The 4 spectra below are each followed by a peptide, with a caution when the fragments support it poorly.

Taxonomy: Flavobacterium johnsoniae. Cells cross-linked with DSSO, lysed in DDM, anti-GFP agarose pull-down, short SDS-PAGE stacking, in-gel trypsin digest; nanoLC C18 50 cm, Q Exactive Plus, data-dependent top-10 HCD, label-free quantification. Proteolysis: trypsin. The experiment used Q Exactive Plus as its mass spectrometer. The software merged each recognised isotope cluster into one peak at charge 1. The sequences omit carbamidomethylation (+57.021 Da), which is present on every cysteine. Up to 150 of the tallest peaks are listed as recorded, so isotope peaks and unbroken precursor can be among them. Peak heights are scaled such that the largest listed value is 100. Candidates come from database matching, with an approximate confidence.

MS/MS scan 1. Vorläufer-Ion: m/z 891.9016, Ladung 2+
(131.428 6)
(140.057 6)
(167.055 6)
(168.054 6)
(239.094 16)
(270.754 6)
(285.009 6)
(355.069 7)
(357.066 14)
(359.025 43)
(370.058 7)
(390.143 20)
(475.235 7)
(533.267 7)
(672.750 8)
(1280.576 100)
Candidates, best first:
  NAM[Oxidation]GIPSEEYAASNNAK, probability 0.60
Matched peaks: 390.14 [b4], 533.27 [y5], 1280.58 [y12]

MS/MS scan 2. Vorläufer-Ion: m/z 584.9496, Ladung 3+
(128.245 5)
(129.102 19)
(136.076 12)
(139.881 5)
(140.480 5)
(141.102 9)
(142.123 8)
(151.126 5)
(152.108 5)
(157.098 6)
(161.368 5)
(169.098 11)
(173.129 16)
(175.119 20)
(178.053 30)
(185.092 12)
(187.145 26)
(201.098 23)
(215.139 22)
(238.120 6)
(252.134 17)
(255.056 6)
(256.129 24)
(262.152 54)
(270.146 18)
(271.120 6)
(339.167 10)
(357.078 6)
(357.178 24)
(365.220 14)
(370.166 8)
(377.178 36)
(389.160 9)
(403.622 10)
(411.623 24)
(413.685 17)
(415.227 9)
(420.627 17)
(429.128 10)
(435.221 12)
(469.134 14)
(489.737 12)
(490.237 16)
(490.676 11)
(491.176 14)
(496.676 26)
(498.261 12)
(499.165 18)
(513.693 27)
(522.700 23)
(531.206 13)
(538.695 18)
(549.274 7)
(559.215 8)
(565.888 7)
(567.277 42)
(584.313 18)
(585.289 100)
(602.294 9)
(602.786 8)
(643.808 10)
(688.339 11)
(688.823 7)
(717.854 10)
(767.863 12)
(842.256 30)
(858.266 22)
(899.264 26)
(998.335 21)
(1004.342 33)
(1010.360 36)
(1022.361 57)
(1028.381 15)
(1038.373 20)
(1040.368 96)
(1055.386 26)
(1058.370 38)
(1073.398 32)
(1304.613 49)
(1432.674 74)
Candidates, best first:
  KSFADFGISFNNYSR, probability 0.90
Matched peaks: 136.08 [imm(Y)], 175.12 [y1], 262.15 [y2], 377.18 [b7^2], 549.27 [b5], 602.79 [y10^2]

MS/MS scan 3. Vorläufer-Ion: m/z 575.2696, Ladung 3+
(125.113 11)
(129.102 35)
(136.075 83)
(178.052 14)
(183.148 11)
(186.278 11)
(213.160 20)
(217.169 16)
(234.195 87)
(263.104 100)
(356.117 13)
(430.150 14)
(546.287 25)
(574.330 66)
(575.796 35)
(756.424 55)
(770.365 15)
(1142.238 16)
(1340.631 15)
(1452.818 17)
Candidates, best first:
  YQNASQM[Oxidation]EPIGDLNK, probability 0.60
Matched peaks: 129.10 [y1-H2O], 136.08 [imm(Y)], 546.29 [y5], 756.42 [y7]

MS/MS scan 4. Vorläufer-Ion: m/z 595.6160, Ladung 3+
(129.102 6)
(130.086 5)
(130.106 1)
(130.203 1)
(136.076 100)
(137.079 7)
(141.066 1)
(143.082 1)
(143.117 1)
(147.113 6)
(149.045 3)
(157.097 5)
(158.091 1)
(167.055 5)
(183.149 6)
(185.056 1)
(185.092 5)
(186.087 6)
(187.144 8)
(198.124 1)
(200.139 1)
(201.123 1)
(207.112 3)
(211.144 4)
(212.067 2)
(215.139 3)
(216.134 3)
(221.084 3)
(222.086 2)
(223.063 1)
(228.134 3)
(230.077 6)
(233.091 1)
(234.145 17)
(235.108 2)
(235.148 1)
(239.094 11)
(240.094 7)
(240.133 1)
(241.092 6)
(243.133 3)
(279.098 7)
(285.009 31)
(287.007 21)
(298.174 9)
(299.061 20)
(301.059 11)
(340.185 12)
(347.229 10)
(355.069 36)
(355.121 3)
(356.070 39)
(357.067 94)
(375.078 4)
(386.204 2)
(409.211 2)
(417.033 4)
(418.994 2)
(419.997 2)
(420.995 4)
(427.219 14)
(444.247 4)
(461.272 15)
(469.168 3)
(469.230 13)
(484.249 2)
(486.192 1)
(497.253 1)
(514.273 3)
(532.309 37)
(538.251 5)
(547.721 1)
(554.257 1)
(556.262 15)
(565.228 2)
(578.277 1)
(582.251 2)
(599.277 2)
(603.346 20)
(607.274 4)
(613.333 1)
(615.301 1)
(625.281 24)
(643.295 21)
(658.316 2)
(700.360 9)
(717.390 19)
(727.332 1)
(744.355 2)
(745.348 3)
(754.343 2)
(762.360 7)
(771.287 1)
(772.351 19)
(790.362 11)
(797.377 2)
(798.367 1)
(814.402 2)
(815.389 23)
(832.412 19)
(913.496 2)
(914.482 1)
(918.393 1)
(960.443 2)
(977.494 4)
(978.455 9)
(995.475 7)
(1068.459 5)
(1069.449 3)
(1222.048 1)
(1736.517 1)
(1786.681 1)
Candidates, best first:
  SPIEESFYDNAANLSK, probability 0.99
Matched peaks: 129.10 [y1-H2O], 130.09 [y1-NH3], 130.11 [y1-H2O M+1], 136.08 [imm(Y)], 137.08 [imm(Y) M+1], 143.08 [internal AA], 147.11 [y1], 157.10 [a2], 158.09 [internal NA-CO], 183.15 [internal PI-CO], 185.09 [b2], 186.09 [internal NA], 200.14 [internal NL-CO], 201.12 [internal LS], 207.11 [internal SF-CO], 211.14 [internal PI], 215.14 [internal IE-CO], 216.13 [y2-H2O], 228.13 [internal NL], 230.08 [internal DN], 234.15 [y2], 235.11 [internal SF], 235.15 [y2 M+1], 243.13 [internal IE], 279.10 [internal YD], 298.17 [b3], 340.19 [internal PIE], 347.23 [y3], 386.20 [internal ANLS], 409.21 [b4-H2O], 427.22 [b4], 444.25 [y4-NH3], 461.27 [y4], 469.23 [internal PIEE], 532.31 [y5], 538.25 [b5-H2O], 556.26 [b5], 603.35 [y6], 615.30 [a6], 625.28 [b6-H2O], 643.30 [b6], 700.36 [y7-NH3], 717.39 [y7], 772.35 [b7-H2O], 790.36 [b7], 814.40 [y8-H2O], 815.39 [y8-NH3], 832.41 [y8], 978.46 [y9-NH3], 995.48 [y9], 1068.46 [b9]